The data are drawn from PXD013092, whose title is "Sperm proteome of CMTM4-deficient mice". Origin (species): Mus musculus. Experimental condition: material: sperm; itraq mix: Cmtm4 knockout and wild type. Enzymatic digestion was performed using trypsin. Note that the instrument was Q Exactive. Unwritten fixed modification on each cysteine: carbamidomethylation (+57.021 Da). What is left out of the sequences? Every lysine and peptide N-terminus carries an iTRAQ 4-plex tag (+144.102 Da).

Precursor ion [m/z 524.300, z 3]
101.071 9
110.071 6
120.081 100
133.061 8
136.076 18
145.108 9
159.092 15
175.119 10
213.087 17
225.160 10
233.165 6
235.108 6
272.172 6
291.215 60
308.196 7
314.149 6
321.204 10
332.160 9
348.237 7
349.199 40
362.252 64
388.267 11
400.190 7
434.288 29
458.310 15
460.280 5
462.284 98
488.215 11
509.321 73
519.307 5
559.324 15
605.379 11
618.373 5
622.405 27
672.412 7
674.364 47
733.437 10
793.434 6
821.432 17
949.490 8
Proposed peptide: GFLPN[+0.9840]FQLFAK, almost certain, 98%
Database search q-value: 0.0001 | Protein match: Epididymal secretory glutathione peroxidase (Gpx5, P21765) | Residues: 127-137 | Organism: Mus musculus | Neutral mass: 1569.878 Da
Annotation:
291.215: y1
362.252: y2
509.321: y3
622.405: y4
349.199: b2
462.284: b3
674.364: b5
821.432: b6
949.490: b7
605.379: y4-NH3
733.437: y5-NH3
321.204: a2
434.288: a3
793.434: a6
213.087: int(PN[+0.9840])
488.215: int(PN[+0.9840]FQ)
101.071: Q immonium
120.081: F immonium
145.108: cleaved tag